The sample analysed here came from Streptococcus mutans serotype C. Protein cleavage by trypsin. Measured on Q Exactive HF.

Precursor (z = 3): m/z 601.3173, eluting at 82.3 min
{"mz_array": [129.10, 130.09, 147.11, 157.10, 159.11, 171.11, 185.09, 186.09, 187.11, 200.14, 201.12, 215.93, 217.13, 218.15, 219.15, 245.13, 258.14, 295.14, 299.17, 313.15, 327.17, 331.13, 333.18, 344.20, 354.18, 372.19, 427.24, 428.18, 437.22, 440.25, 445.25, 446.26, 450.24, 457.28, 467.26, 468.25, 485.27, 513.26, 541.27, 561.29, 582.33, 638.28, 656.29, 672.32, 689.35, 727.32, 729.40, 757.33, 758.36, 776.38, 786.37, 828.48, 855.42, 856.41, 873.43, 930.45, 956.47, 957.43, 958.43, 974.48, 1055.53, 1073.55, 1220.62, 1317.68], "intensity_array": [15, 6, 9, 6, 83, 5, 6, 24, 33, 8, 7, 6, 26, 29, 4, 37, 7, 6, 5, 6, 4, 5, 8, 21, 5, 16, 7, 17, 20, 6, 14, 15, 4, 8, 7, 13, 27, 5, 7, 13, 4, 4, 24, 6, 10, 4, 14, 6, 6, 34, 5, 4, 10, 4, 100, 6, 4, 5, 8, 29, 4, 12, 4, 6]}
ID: SVANIPFVTPSQDLDAK [0.99]
Chemical formula: C80H128N20O27; Calculated mass: 1800.9258 Da; Mass error: +2.4 ppm; Intensity explained: 89%; Cleavages seen: 15 of 16; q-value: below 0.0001; Source protein: Phosphoserine aminotransferase (serC, Q8DSV3); Measured neutral mass: 1800.930 Da; Residues the ladder does not order: S1-V2
Explained peaks: 147.11 y1; 218.15 y2; 333.18 y3; 446.26 y4; 561.29 y5; 689.35 y6; 776.38 y7; 873.43 y8; 437.22 y8++; 974.48 y9; 1073.55 y10; 1220.62 y11; 1317.68 y12; 187.11 b2; 258.14 b3; 372.19 b4; 485.27 b5; 582.33 b6; 729.40 b7; 129.10 y1-H2O; 130.09 y1-NH3; 200.14 y2-H2O; 201.12 y2-NH3; 672.32 y6-NH3; 855.42 y8-H2O; 856.41 y8-NH3; 956.47 y9-H2O; 1055.53 y10-H2O; 354.18 b4-H2O; 467.26 b5-H2O; 468.25 b5-NH3; 159.11 a2; 457.28 a5; 157.10 internal-PS-CO; 171.11 internal-VA; 185.09 internal-PS; 186.09 internal-AN; 217.13 internal-PF-CO; 245.13 internal-PF; 295.14 internal-PSQ-H2O; 299.17 internal-ANI; 313.15 internal-PSQ; 331.13 internal-SQD; 344.20 internal-PFV; 428.18 internal-PSQD; 445.25 internal-PFVT; 656.29 internal-PSQDLD